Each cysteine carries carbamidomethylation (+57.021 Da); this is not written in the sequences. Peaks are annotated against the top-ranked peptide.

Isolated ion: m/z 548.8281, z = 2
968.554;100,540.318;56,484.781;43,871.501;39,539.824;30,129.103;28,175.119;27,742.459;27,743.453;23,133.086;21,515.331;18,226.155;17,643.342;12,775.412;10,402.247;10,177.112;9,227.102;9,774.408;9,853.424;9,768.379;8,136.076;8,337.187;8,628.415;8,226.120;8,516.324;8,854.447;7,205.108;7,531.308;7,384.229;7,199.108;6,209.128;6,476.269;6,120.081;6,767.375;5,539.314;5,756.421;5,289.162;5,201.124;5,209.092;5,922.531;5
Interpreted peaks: {"y1+": 175.119, "y2+": 289.162, "y3+": 402.247, "y4+": 515.331, "y5+": 628.415, "y6+": 742.459, "y7+": 871.501, "y8+": 968.554, "y8++": 484.781, "b2+": 226.155, "b8+": 922.531, "y8-NH3++": 476.269, "b2-NH3+": 209.128, "b3-H2O+": 337.187, "b4-H2O++": 226.120, "prec-H2O++": 539.824, "prec-NH3++": 540.318, "PQ(+0.98)-CO internal": 199.108, "PQ(+0.98) internal": 227.102}
Likeliest peptide: KPQ(+0.98)NLLINR (0.90); alternatively KPQN(+0.98)LLINR (0.10)
The peaks do not settle the modification site.
Mods: deamidation on Q3; Molecular formula: C48H85N15O14; Monoisotopic mass: 1095.6400 Da; Precursor error: +1.5 ppm; Matched intensity: 68%; Cleavages seen: 8 of 8; Taxon: Homo sapiens; Observed mass: 1095.642 Da; Residues whose order the peaks leave open: none

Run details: Sample source (organism): Homo sapiens. MS/MS fragmentation: HCD.